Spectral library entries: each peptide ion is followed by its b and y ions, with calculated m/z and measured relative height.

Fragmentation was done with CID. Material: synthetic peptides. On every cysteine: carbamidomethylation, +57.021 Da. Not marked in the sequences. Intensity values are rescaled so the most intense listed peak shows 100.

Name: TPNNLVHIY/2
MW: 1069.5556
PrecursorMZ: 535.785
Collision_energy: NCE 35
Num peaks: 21
182.081 6 y1
199.108 5 b2
266.150 1 y4(2+)
295.165 19 y2
313.151 1 b3
322.692 1 y5(2+)
379.713 3 y6(2+)
388.706 100 b7(2+)
427.194 6 b4
432.224 33 y3
436.735 14 y7(2+)
445.248 68 b8(2+)
485.261 58 y8(2+)
540.278 1 b5
639.346 13 b6
644.377 12 y5
758.420 18 y6
776.405 40 b7
872.462 16 y7
889.489 8 b8
969.515 1 y8

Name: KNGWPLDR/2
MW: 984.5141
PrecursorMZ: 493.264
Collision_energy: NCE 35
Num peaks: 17
175.119 21 y1
243.145 5 b2
290.146 1 y2
300.167 3 b3
343.685 3 y5(2+)
372.195 1 y6(2+)
403.230 7 y3
406.208 1 b7(2+)
429.217 1 y7(2+)
486.246 10 b4
500.283 50 y4
583.299 1 b5
686.362 9 y5
696.383 2 b6
743.383 39 y6
811.410 28 b7
857.426 100 y7

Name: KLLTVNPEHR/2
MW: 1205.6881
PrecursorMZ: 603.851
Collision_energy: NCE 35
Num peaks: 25
175.119 7 y1
242.186 12 b2
278.197 1 b5(2+)
312.178 49 y2
326.662 2 y5(2+)
335.218 1 b6(2+)
355.270 14 b3
376.196 5 y6(2+)
426.720 13 y7(2+)
441.220 4 y3
448.266 1 b8(2+)
456.318 9 b4
483.262 33 y8(2+)
538.273 100 y4
539.804 68 y9(2+)
555.386 27 b5
652.316 81 y5
669.429 17 b6
751.385 46 y6
766.482 2 b7
852.432 66 y7
895.525 54 b8
965.516 84 y8
1032.584 19 b9
1078.600 28 y9

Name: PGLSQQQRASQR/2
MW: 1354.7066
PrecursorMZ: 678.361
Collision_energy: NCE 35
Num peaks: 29
268.166 19 b3
303.178 9 y2
355.198 14 b4
373.207 5 y6(2+)
390.210 27 y3
437.236 5 y7(2+)
448.241 12 b8(2+)
461.247 67 y4
483.256 22 b5
483.759 22 b9(2+)
501.265 17 y8(2+)
527.275 5 b10(2+)
544.781 31 y9(2+)
591.305 44 b11(2+)
601.323 28 y10(2+)
611.315 18 b6
617.348 14 y5
629.834 43 y11(2+)
739.373 14 b7
745.406 9 y6
873.465 7 y7
895.474 47 b8
966.512 31 b9
1001.523 3 y8
1053.544 32 b10
1088.556 2 y9
1181.602 100 b11
1201.640 2 y10
1258.661 1 y11

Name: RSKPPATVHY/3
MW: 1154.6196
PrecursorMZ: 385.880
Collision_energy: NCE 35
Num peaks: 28
160.074 1 y2(2+)
182.081 17 y1
235.148 12 b4(2+)
244.140 2 b2
260.132 1 y4(2+)
283.674 3 b5(2+)
319.140 9 y2
319.193 9 b6(2+)
344.177 4 y6(2+)
369.716 1 b7(2+)
372.235 20 b3
392.703 10 y7(2+)
418.208 1 y3
419.251 13 b8(2+)
456.751 2 y8(2+)
469.288 2 b4
487.780 100 b9(2+)
500.267 1 y9(2+)
519.256 3 y4
566.341 1 b5
590.293 4 y5
637.378 1 b6
687.346 8 y6
738.426 1 b7
784.399 1 y7
837.494 1 b8
912.494 1 y8
999.526 1 y9

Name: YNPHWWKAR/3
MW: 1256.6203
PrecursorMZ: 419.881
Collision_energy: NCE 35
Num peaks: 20
175.119 1 y1
246.156 1 y2
256.616 1 b4(2+)
278.114 17 b2
280.669 1 y4(2+)
373.708 3 y5(2+)
374.251 3 y3
375.166 1 b3
442.238 4 y6(2+)
442.696 4 b6(2+)
490.764 100 y7(2+)
506.743 1 b7(2+)
512.225 1 b4
542.262 1 b8(2+)
547.786 6 y8(2+)
560.330 1 y4
698.305 1 b5
746.410 2 y5
883.469 1 y6
884.384 1 b6

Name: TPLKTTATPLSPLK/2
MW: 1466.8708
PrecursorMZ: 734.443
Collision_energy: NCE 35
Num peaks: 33
260.197 2 y2
312.192 16 b3
357.213 21 b7(2+)
357.250 21 y3
378.237 1 y7(2+)
440.287 18 b4
444.282 10 y4
456.263 1 b9(2+)
464.279 1 y9(2+)
541.334 10 b5
556.322 1 b11(2+)
557.366 3 y5
578.850 20 y11(2+)
604.848 3 b12(2+)
635.392 26 y12(2+)
642.382 9 b6
654.419 37 y6
661.390 5 b13(2+)
683.919 14 y13(2+)
713.419 20 b7
755.466 21 y7
814.467 26 b8
826.503 22 y8
911.520 1 b9
927.551 47 y9
1024.604 9 b10
1028.599 100 y10
1111.636 24 b11
1156.694 26 y11
1208.688 1 b12
1269.778 8 y12
1321.773 8 b13
1366.830 1 y13

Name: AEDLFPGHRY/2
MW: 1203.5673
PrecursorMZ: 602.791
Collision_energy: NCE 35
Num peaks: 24
182.081 1 y1
201.087 3 b2
315.161 4 y5(2+)
316.114 16 b3
338.182 4 y2
388.696 2 y6(2+)
429.198 9 b4
434.203 1 b8(2+)
445.238 8 y7(2+)
475.241 2 y3
502.751 15 y8(2+)
512.254 9 b9(2+)
532.263 5 y4
567.272 2 y9(2+)
576.266 17 b5
629.315 100 y5
673.319 1 b6
730.341 1 b7
776.384 21 y6
867.400 2 b8
889.468 3 y7
1004.495 3 y8
1023.501 1 b9
1133.537 1 y9

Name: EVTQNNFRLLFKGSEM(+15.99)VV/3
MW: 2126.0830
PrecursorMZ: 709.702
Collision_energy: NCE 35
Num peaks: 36
217.155 3 y2
229.118 1 b2
330.166 1 b3
364.190 2 y3
383.194 1 y7(2+)
458.225 1 b4
493.233 2 y4
495.244 3 b8(2+)
513.270 1 y9(2+)
551.786 7 b9(2+)
572.267 1 b5
580.265 2 y5
608.328 14 b10(2+)
681.862 19 b11(2+)
686.310 3 b6
721.397 4 y12(2+)
745.909 6 b12(2+)
765.381 5 y7
774.420 2 b13(2+)
778.419 4 y13(2+)
817.936 5 b14(2+)
833.379 2 b7
835.440 10 y14(2+)
882.457 10 b15(2+)
899.469 5 y15(2+)
912.450 16 y8
949.993 40 y16(2+)
955.975 100 b16(2+)
989.480 1 b8
999.527 2 y17(2+)
1005.509 60 b17(2+)
1025.534 3 y9
1102.564 2 b9
1138.618 1 y10
1215.648 1 b10
1362.716 2 b11

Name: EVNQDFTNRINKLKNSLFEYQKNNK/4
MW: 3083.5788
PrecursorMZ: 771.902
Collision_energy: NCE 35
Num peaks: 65
229.118 2 b2
252.150 1 y4(2+)
261.156 1 y2
343.161 2 b3
375.199 8 y3
397.711 8 y6(2+)
424.219 1 y10(3+)
462.233 3 y7(2+)
462.233 3 y11(3+)
471.220 1 b4
487.248 3 b12(3+)
503.294 9 y4
504.932 2 y12(3+)
535.767 8 y8(2+)
585.325 11 y14(3+)
586.247 4 b5
605.655 1 b15(3+)
609.299 1 b10(2+)
623.339 4 y15(3+)
631.352 10 y5
634.666 3 b16(3+)
635.825 4 y10(2+)
661.034 5 y16(3+)
666.321 5 b11(2+)
672.360 2 b17(3+)
692.846 17 y11(2+)
713.067 8 y17(3+)
730.368 10 b12(2+)
751.082 30 y18(3+)
756.894 14 y12(2+)
764.397 6 b19(3+)
784.764 16 y19(3+)
786.910 4 b13(2+)
794.416 15 y6
813.436 28 y13(2+)
818.752 4 b20(3+)
833.787 100 y20(3+)
834.363 100 b7
861.438 8 b21(3+)
872.129 67 y21(3+)
877.483 10 y14(2+)
907.979 2 b15(2+)
923.458 15 y7
934.505 21 y15(2+)
942.151 13 b23(3+)
948.406 11 b8
951.495 3 b16(2+)
952.830 96 y23(3+)
980.165 28 b24(3+)
991.047 8 y16(2+)
1008.037 6 b17(2+)
1069.097 2 y17(2+)
1070.526 12 y8
1081.571 4 b18(2+)
1104.507 1 b9
1146.093 9 b19(2+)
1176.643 1 y19(2+)
1183.611 1 y9
1217.591 1 b10
1227.624 2 b20(2+)
1250.177 1 y20(2+)
1270.643 1 y10
1291.654 1 b21(2+)
1384.686 1 y11
1572.813 1 b13